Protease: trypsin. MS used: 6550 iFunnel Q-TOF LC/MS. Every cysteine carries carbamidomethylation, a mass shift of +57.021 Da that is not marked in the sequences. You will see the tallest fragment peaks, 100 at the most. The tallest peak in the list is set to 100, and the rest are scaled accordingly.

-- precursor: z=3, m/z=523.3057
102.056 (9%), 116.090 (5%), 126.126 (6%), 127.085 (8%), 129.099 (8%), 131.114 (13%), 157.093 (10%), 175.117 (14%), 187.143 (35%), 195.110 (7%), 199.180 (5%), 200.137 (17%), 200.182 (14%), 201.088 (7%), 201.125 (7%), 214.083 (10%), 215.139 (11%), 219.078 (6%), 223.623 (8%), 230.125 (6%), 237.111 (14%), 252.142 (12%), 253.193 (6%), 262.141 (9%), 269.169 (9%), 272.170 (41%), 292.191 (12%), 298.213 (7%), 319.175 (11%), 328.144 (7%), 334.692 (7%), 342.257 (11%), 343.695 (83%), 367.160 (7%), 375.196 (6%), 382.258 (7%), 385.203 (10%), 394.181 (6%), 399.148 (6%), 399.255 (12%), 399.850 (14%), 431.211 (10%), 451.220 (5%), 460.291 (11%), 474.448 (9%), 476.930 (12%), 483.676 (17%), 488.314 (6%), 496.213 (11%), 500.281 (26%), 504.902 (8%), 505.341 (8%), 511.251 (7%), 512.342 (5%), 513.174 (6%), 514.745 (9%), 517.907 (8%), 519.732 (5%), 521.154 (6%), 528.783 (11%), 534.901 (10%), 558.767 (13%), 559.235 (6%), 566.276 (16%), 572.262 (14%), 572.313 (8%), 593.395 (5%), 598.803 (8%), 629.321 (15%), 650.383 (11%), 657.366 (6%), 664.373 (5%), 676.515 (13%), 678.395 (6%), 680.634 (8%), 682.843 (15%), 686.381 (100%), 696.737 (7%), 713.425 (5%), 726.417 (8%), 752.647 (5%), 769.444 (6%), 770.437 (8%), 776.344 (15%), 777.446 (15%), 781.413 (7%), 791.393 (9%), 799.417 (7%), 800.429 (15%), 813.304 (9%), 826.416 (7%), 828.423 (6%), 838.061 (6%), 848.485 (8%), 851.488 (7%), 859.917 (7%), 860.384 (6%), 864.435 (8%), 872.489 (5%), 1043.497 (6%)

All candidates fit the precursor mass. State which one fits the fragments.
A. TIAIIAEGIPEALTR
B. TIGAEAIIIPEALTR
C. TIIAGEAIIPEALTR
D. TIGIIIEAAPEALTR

TIAIIAEGIPEALTR (A).

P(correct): 0.99
Labelled peaks: 102.06 is imm E, 175.12 is y1, 187.14 is a2, 215.14 is b2, 298.21 is int(IAI), 334.69 is y6-H2O++, 343.70 is y6++, 399.26 is b4, 460.29 is y4, 512.34 is b5, 528.78 is y10++, 572.31 is y5-NH3, 686.38 is y6, 769.44 is b8